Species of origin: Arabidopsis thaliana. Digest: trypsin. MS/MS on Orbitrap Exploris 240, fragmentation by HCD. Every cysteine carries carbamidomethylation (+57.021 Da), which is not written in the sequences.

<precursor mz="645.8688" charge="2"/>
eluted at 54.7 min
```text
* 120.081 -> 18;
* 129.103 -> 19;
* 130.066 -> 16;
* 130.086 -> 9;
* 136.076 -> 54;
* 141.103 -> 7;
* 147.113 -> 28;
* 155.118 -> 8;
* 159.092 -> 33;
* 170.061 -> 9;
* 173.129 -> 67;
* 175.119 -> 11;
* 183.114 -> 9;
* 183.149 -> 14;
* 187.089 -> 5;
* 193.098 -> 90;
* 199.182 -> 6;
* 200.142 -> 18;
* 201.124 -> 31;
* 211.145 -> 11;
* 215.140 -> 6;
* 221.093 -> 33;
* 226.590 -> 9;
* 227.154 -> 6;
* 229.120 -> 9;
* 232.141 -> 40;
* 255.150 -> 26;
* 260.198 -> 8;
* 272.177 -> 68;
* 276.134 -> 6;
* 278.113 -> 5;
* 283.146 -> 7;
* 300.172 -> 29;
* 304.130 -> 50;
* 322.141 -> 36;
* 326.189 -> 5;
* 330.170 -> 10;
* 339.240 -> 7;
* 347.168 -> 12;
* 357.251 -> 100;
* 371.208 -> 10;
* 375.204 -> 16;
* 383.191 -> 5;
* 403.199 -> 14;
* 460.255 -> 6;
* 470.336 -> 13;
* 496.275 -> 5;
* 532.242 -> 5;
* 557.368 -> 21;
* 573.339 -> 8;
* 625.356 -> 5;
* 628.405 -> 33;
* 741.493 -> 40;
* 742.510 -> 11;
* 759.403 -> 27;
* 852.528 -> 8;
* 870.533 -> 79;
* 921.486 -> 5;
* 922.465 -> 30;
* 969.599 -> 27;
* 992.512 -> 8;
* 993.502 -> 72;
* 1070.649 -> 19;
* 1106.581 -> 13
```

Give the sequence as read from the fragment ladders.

The precursor appears at m/z 645.8688 with charge 2+; its neutral mass is 1289.723 Da.

y series (read from the C-terminus; start 19.018, water plus a proton):
y1 147.113: +128.095 = K
y2 260.198: +113.085 = L/I
y3 357.251: +97.053 = P
y4 470.336: +113.085 = L/I
y5 557.368: +87.032 = S
y6 628.405: +71.037 = A
y7 741.493: +113.088 = L/I
y8 870.533: +129.040 = E
y9 969.599: +99.066 = V
y10 1070.649: +101.050 = T
End of the y ladder to MH+: 220.08 = maybe G + Y; order not shown

Starting from a proton (1.007), the b series reads from the N-terminus:
b2 221.093: +220.086 = maybe G + Y; order not shown
b3 322.141: +101.048 = T

These singly charged ions give only part of the sequence: [220.086]TVELASLPLK. L stands for leucine or isoleucine, which have the same mass.

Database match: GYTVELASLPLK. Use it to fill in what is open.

- GY: calculated 220.085, observed 220.086
Its calculated mass is 1289.723 Da, and the precursor gives 1289.723.

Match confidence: 0.99
Peak annotations: y1-H2O (129.10); y1-NH3 (130.09); Imm-Y (136.08); y1 (147.11); internal TV-CO (173.13); internal TV-H2O (183.11); internal LP-CO (183.15); a2 (193.10); internal TV (201.12); internal LP (211.15); b2 (221.09); internal VE (229.12); y2 (260.20); b3-H2O (304.13); b3 (322.14); internal TVE (330.17); y3-H2O (339.24); y3 (357.25); b4-H2O (403.20); y4 (470.34); b5-H2O (532.24); y5 (557.37); y6 (628.41); y7 (741.49); y8-H2O (852.53); y8 (870.53); y9 (969.60); y10 (1070.65)